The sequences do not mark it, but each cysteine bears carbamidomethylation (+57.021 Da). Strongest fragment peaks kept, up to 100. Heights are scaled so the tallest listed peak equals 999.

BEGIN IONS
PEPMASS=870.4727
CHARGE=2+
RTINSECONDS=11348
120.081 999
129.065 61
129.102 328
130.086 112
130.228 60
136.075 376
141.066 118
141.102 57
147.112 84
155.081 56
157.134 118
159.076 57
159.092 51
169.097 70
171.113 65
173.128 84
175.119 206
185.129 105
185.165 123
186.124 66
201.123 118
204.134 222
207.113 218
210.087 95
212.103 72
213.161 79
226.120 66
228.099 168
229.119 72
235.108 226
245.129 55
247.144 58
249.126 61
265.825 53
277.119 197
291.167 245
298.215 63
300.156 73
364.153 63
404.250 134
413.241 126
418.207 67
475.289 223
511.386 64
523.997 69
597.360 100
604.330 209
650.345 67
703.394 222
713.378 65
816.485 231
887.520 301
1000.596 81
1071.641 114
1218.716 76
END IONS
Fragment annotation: 147.112 y1 +K; 204.134 y2 +G; 291.167 y3 +S; 404.250 y4 +L; 475.289 y5 +A; 604.330 y6 +E; 703.394 y7 +V; 816.485 y8 +I; 887.520 y9 +A; 1000.596 y10 +L; 1071.641 y11 +A; 1218.716 y12 +F; 159.076 b2 +GT; 129.102 y1-H2O; 130.086 y1-NH3; 186.124 y2-H2O; 141.066 b2-H2O; 228.099 b3-H2O; 157.134 int. AL-CO; 173.128 int. LS-CO; 185.129 int. AL; 185.165 int. IV-CO; 201.123 int. LS; 207.113 int. SF-CO; 213.161 int. IV; 229.119 int. VE; 235.108 int. SF; 277.119 int. FE; 298.215 int. LAI; 300.156 int. VEA; 364.153 int. SFE; 413.241 int. AIVE; 120.081 F immonium
Proposed peptides:
1. GTSFEFALAIVEALSGK | high
PTMs: none | Monoisotopic mass: 1738.9142 Da | Neutral mass: 1738.931 Da | Termini: one end was not made by the enzyme | Order not fixed by the main ion series: G1-T2, S3-E5

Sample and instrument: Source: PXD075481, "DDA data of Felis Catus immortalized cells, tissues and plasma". Derived from Felis catus. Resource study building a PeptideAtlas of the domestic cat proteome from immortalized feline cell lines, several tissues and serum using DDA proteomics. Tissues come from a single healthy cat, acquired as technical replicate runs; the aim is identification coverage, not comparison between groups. Experimental condition: material: brain tissue; health: healthy. The peptides result from digestion with trypsin. Note that the data were acquired on Q Exactive HF with HCD fragmentation.